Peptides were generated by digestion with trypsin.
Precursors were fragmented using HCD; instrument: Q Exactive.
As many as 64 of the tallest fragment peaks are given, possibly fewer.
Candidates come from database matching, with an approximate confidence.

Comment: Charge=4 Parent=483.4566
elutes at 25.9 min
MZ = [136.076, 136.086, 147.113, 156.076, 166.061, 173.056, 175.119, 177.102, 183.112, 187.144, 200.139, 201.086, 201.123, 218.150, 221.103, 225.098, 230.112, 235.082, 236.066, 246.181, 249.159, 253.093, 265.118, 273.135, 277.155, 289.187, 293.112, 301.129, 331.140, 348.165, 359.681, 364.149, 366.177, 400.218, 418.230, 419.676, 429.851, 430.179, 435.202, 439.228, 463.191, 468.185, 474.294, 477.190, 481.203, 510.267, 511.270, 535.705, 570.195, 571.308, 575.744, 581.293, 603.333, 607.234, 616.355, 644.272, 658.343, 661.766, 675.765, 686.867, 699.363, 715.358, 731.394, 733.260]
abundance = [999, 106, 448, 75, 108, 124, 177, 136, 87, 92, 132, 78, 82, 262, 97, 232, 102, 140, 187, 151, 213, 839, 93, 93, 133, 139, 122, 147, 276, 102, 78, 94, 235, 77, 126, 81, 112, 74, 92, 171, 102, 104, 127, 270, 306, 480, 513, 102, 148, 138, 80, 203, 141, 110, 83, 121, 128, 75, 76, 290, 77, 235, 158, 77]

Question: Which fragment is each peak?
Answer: 147.113 [y1 +K], 218.150 [y2 +A], 289.187 [y3 +A], 418.230 [y4 +E], 581.293 [y5 +Y], 359.681 [y6 2+ +H], 575.744 [y10 2+], 429.851 [y11 3+ +H], 253.093 [b2 +DH], 366.177 [b3 +L], 481.203 [b4 +D], 644.272 [b5 +Y], 419.676 [b7 2+ +HG], 477.190 [b8 2+ +D], 607.234 [b10 2+ +ME], 675.765 [b11 2+ +H], 200.139 [y2-H2O], 201.123 [y2-NH3], 400.218 [y4-H2O], 235.082 [b2-H2O], 348.165 [b3-H2O], 463.191 [b4-H2O], 468.185 [b8-H2O 2+], 225.098 [a2], 173.056 [int GD], 201.086 [int EA], 265.118 [int YE-CO], 273.135 [int YH-CO], 293.112 [int YE], 301.129 [int YH], 364.149 [int YEA], 136.076 [imm(Y)]

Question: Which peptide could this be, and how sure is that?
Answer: DHLDYHGDMEHYEAAK [0.99]

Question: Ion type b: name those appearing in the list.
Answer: b2, b3, b4, b5, b7, b8, b10 and b11.

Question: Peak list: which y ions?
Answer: y1, y2, y3, y4, y5, y6, y10 and y11.

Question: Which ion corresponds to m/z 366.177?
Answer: m/z 366.177 = b3; the first 3 residues (DHL), charge 1+.

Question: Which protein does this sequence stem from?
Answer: UDP-N-acetylmuramoyl-L-alanyl-D-glutamate--2,6-diaminopimelate ligase (murE, Q8X9Z2), residues 210 to 225.